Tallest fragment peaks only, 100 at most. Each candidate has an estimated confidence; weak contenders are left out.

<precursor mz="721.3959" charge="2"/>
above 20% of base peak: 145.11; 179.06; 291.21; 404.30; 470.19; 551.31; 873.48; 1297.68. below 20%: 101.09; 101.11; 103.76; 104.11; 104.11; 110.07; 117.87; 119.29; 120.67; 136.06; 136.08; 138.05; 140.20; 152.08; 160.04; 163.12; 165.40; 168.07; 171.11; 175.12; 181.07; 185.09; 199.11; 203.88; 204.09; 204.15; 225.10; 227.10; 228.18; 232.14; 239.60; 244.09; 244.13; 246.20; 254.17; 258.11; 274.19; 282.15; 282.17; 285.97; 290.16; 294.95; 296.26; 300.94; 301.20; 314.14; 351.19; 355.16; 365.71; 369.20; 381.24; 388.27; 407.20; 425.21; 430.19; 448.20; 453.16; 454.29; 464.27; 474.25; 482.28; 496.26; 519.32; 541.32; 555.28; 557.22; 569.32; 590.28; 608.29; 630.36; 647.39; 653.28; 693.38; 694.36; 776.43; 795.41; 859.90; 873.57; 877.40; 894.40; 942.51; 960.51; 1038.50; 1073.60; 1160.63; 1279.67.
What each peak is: H immonium (110.07), whole tag (145.11), int(SP) (185.09), int(PE-CO) (199.11), int(PE) (227.10), int(QD) (244.09), a1 (254.17), int(EQ) (258.11), y1-NH3 (274.19), b1 (282.17), y1 (291.21), int(SPE) (314.14), b2-H2O (351.19), int(PEQ) (355.16), b2 (369.20), y2 (404.30), a3 (454.29), b3-H2O (464.27), int(PEQD) (470.19), b3 (482.28), y3 (519.32), a4 (541.32), b4-H2O (551.31), b4 (569.32), y4-NH3 (630.36), y4 (647.39), y5 (776.43), b6 (795.41), y6 (873.48), y7-H2O (942.51), y7 (960.51), b8 (1038.50), y8 (1073.60), y9 (1160.63)
Leading candidate: [iTRAQ4plex]-HSLSPEQDIK[iTRAQ4plex] (very high)
Formula: C57[13C]6H104N16[15N]2O20
Calculated monoisotopic mass: 1440.7816 Da
Bond coverage: 9 of 9
Residues the ladder does not order: none

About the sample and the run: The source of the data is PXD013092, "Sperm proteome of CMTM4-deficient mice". The sample is from Mus musculus. Recorded for this sample: material: sperm; itraq mix: Cmtm4 knockout and wild type. For digestion, trypsin was used. MS used: Q Exactive.